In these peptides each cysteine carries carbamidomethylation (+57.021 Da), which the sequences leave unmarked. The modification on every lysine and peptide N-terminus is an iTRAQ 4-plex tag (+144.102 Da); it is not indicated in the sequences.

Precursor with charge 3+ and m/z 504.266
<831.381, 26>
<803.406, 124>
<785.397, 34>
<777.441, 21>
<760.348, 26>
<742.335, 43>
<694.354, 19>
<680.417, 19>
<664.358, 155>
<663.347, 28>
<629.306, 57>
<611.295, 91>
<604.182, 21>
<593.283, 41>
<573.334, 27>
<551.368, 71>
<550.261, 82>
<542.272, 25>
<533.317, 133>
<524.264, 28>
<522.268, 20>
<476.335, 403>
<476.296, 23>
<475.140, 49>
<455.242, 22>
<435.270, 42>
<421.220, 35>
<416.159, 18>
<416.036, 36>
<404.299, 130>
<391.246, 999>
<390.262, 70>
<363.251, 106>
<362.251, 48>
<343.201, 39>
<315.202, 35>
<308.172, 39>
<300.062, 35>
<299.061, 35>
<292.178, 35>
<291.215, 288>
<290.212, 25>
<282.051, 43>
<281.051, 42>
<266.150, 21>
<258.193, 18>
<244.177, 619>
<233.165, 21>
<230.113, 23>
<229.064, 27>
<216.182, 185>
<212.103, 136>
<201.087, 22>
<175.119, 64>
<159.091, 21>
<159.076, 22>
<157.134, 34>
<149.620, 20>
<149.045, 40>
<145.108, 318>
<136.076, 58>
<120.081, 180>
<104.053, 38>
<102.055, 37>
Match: YFSSMAEFLK
Estimated probability: 99%
Mods: only the fixed ones; Formula: C66[13C]6H107N13[15N]2O18S; Calculated mass: 1509.7781 Da; Backbone bonds with an ion: 9 of 9; Source protein: U4/U6 small nuclear ribonucleoprotein Prp31 (Prpf31, Q8CCF0); Position in protein: 479-488; Protein's organism: Mus musculus; Neutral mass: 1509.776 Da; Order not fixed by the main ion series: none
Assignments: imm E 102.055; imm M 104.053; imm F 120.081; imm Y 136.076; intact tag 145.108; y1 291.215; b1 308.172; y2 404.299; b2 455.242; b3-H2O 524.264; b3 542.272; y3 551.368; b4-H2O 611.295; b4 629.306; y4 680.417; b5-H2O 742.335; b5 760.348; b6 831.381

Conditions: The material is from Mus musculus. Conditions of this sample: material: sperm; itraq mix: Cmtm4 knockout and wild type. Digest: trypsin. Run on Q Exactive.